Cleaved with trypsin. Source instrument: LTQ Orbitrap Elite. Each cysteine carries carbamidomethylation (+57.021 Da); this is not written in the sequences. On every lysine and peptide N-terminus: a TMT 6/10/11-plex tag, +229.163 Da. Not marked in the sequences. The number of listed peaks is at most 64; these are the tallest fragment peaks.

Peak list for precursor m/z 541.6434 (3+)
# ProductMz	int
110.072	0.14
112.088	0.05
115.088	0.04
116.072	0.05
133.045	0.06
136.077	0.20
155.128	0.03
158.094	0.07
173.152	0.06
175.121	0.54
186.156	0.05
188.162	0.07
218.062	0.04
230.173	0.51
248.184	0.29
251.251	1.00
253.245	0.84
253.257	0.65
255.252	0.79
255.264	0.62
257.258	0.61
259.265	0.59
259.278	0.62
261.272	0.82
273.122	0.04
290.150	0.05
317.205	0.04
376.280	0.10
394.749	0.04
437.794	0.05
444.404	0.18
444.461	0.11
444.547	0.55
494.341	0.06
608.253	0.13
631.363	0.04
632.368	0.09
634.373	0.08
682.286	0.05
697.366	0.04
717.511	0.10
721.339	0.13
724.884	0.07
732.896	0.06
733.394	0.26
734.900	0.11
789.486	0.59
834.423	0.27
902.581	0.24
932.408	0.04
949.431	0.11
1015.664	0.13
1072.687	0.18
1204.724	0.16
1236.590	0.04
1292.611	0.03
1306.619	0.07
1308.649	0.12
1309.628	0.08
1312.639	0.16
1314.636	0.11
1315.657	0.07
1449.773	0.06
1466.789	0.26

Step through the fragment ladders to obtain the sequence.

Since the precursor at m/z 541.6434 has charge 3+, its neutral mass is 1621.908 Da.

y ions in order from the C-terminus, measured from water plus a proton (19.018):
y1 175.121: +156.103 = R
y2 290.150: +115.029 = D
y(n) 608.253: +318.103 = an open gap
y(n) 721.339: +113.086 = L/I
y(n) 834.423: +113.084 = L/I
End of the y ladder to MH+: 788.49 = an open gap

b ladder, starting at 1.007 for a proton, read from the N-terminus:
b1 317.205: +316.198 = S with the terminal +229.16
b3 789.486: +472.281 = possibly D + K(+229.16)
b4 902.581: +113.095 = L/I
b5 1015.664: +113.083 = L/I
b6 1072.687: +57.023 = G

Given the precursor mass, the b ion at 1072.687 and the y ion at 290.150 break bonds that are 261.09 apart: possibly C(+57.02) + T, or M(+15.99) + N

These singly charged ions give only part of the sequence: S[472.281]LLG[261.09]DR. L stands for leucine or isoleucine, which have the same mass.

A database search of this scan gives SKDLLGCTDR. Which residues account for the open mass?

Gap 472.281 -> K[+229.1629]D (472.285)
Gap 261.09 -> C[+57.0215]T (261.078)
The whole peptide comes to 1621.886 Da, against 1621.908 measured.

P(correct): 0.90
Annotated peaks: 112.088 -> imm R-NH3 | 133.045 -> imm C(cam) | 158.094 -> y1-NH3 | 175.121 -> y1 | 230.173 -> intact tag | 273.122 -> y2-NH3 | 290.150 -> y2 | 317.205 -> b1 | 608.253 -> y5 | 721.339 -> y6 | 789.486 -> b3 | 834.423 -> y7 | 902.581 -> b4 | 1015.664 -> b5 | 1072.687 -> b6